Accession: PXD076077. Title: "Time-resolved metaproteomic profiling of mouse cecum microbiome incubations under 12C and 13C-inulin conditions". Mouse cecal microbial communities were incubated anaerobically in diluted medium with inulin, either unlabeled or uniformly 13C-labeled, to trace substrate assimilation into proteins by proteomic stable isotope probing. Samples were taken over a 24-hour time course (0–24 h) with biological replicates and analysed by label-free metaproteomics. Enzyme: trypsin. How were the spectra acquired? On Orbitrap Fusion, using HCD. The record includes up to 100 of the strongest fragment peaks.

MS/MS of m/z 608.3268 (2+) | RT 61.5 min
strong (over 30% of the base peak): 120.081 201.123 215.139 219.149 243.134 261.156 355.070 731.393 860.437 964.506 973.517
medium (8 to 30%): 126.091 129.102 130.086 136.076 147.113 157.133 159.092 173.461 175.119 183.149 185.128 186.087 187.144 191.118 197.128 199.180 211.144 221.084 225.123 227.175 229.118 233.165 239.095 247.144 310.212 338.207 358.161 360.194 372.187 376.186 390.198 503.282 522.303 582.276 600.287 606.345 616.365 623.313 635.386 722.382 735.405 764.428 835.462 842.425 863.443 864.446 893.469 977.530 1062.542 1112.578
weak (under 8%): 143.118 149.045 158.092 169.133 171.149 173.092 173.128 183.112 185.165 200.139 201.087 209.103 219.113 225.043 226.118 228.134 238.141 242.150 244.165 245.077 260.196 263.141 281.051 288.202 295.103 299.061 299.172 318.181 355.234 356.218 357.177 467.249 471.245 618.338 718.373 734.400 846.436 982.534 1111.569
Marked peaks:
147.113: y1
261.156: y2
390.198: y3
503.282: y4
616.365: y5
731.393: y6
860.437: y7
973.517: y8
243.134: b2
356.218: b3
600.287: b5
129.102: y1-H2O
130.086: y1-NH3
372.187: y3-H2O
842.425: y7-H2O
225.123: b2-H2O
338.207: b3-H2O
467.249: b4-H2O
582.276: b5-H2O
215.139: a2
357.177: internal-LEN
358.161: internal-IED
471.245: internal-LIED
Call: ELIEDILENK (99%)
Modifications: none; Elemental formula: C53H90N12O20; Monoisotopic mass: 1214.6394 Da; Explained intensity: 38%; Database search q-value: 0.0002; Neutral mass: 1214.639 Da; Order taken from the database: E1-L2